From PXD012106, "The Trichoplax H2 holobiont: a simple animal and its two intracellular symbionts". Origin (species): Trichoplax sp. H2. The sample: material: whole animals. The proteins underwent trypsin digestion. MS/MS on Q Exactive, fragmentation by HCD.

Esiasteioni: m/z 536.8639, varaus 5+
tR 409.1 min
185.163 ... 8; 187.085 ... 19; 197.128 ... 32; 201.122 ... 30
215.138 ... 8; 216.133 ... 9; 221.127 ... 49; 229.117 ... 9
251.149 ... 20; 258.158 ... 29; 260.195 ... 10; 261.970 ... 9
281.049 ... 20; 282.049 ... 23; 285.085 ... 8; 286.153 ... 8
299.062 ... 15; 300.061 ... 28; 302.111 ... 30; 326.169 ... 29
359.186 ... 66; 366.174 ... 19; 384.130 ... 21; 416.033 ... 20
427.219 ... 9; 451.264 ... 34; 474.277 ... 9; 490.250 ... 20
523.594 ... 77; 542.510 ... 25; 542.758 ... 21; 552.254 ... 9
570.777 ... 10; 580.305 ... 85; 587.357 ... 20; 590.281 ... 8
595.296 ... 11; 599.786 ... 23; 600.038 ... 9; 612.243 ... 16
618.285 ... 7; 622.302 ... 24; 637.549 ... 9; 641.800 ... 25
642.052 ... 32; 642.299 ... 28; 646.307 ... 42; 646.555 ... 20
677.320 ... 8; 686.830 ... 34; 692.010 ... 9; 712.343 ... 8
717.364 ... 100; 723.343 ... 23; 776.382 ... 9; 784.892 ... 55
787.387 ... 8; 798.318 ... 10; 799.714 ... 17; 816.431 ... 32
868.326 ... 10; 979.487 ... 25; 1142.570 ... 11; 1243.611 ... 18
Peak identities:
717.364: y5
580.305: y4
523.594: y12+++
359.186: y5++
784.892: y12++
646.307: b11-NH3++
451.264: y3
686.830: y10++
197.128: int PV
816.431: y6
302.111: int WD
201.122: int DL-CO
258.158: a2
326.169: b5++
979.487: y7
622.302: y9++
384.130: int HMD
490.250: y7++
251.149: int LH
366.174: int DLH
1243.611: y9
1142.570: y8
595.296: y14+++
552.254: int WDLH
216.133: int SK
427.219: int PVET
776.382: y12-NH3++
229.117: int DL
677.320: y16+++
590.281: int PVETY
286.153: b2
Top candidate: VWDLHMDSKPVETYYVHEYLR
How sure: 99%
Molecular formula: C124H178N30O35S
Precursor error: +1.5 ppm
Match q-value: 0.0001
Source protein: Serine/threonine-protein phosphatase 2A 55 kDa regulatory subunit B (TRIADDRAFT_50614, B3S3G1)
Location: 300-320